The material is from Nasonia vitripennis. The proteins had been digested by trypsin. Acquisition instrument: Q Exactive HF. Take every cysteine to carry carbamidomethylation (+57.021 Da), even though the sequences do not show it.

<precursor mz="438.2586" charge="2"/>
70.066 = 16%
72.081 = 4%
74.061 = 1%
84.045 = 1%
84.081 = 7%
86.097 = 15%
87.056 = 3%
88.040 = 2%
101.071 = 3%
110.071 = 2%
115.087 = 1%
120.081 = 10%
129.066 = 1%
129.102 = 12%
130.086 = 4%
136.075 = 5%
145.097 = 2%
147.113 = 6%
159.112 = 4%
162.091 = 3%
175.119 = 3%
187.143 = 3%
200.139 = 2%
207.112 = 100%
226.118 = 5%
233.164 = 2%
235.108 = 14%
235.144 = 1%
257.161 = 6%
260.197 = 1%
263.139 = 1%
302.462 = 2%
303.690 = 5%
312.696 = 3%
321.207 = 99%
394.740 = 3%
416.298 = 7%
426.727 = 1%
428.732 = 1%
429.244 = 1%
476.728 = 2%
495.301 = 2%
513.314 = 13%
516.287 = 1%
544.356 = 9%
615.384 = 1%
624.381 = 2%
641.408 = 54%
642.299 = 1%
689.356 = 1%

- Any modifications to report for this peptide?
  The answer is no.

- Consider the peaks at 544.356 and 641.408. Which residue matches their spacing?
  The distance between the peaks is 97.052, which fits the residue mass of proline (P), 97.053.

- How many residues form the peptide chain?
  Peptide length = 7 residues.

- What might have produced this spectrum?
  SFPQLRK
Match probability: 99%
Competing matches: nothing close

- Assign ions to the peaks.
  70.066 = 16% [P immonium]
72.081 = 4% [none]
74.061 = 1% [none]
84.045 = 1% [Q-17 immonium]
84.081 = 7% [K-17 immonium]
86.097 = 15% [L/I immonium]
87.056 = 3% [none]
88.040 = 2% [none]
101.071 = 3% [Q immonium]
110.071 = 2% [none]
115.087 = 1% [none]
120.081 = 10% [F immonium]
129.066 = 1% [none]
129.102 = 12% [y1-18]
130.086 = 4% [y1-17]
136.075 = 5% [none]
145.097 = 2% [none]
147.113 = 6% [y1]
159.112 = 4% [none]
162.091 = 3% [none]
175.119 = 3% [none]
187.143 = 3% [none]
200.139 = 2% [none]
207.112 = 100% [a2]
226.118 = 5% [int(PQ)]
233.164 = 2% [none]
235.108 = 14% [b2]
235.144 = 1% [none]
257.161 = 6% [none]
260.197 = 1% [none]
263.139 = 1% [none]
302.462 = 2% [none]
303.690 = 5% [none]
312.696 = 3% [y5-17^2]
321.207 = 99% [y5^2]
394.740 = 3% [y6^2]
416.298 = 7% [y3]
426.727 = 1% [none]
428.732 = 1% [none]
429.244 = 1% [none]
476.728 = 2% [none]
495.301 = 2% [int(PQLR)]
513.314 = 13% [none]
516.287 = 1% [none]
544.356 = 9% [y4]
615.384 = 1% [none]
624.381 = 2% [y5-17]
641.408 = 54% [y5]
642.299 = 1% [none]
689.356 = 1% [none]

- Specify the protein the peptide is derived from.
  Annexin (100113566, A0A7M7ITC4), residues 209 to 215.

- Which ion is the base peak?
  The ion at m/z 207.112 is a2, corresponding to the first 2 residues (SF), charge 1+, minus CO.